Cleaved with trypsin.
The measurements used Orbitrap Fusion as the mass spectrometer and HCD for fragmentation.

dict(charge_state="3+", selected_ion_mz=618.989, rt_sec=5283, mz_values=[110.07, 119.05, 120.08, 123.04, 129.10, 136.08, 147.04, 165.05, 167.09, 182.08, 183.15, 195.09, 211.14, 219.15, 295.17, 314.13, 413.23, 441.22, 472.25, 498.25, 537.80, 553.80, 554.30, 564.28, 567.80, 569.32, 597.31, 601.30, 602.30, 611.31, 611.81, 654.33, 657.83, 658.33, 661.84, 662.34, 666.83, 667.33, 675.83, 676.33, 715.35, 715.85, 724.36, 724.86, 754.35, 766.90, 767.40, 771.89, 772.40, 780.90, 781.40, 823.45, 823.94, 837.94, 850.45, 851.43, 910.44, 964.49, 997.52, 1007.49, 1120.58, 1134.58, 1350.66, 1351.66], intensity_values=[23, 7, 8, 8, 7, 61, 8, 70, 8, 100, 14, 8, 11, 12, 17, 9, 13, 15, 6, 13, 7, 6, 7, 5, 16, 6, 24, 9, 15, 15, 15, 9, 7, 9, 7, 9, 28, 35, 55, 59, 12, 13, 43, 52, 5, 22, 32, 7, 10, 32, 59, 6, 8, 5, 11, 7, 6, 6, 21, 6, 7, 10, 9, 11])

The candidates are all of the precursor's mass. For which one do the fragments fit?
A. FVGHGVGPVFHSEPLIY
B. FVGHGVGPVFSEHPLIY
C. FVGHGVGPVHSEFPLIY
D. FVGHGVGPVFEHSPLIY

Answer: A, FVGHGVGPVFHSEPLIY.

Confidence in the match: near certain, 99%
Fragment annotation:
110.07 → H immonium
120.08 → F immonium
136.08 → Y immonium
167.09 → internal GH-CO
182.08 → y1
183.15 → internal PL-CO
195.09 → internal GH
211.14 → internal PL
219.15 → a2
295.17 → y2
314.13 → internal SEP
413.23 → a4
441.22 → b4
498.25 → b5
567.80 → b11++
569.32 → a6
597.31 → b6
602.30 → b12-H2O++
611.31 → b12++
611.81 → b12++ isotope
654.33 → b7
666.83 → b13-H2O++
667.33 → b13-H2O++ isotope
675.83 → b13++
676.33 → b13++ isotope
715.35 → b14-H2O++
715.85 → b14-H2O++ isotope
724.36 → b14++
724.86 → b14++ isotope
771.89 → b15-H2O++
772.40 → b15-H2O++ isotope
780.90 → b15++
781.40 → b15++ isotope
850.45 → b9
997.52 → b10
1134.58 → b11
1350.66 → b13
1351.66 → b13 isotope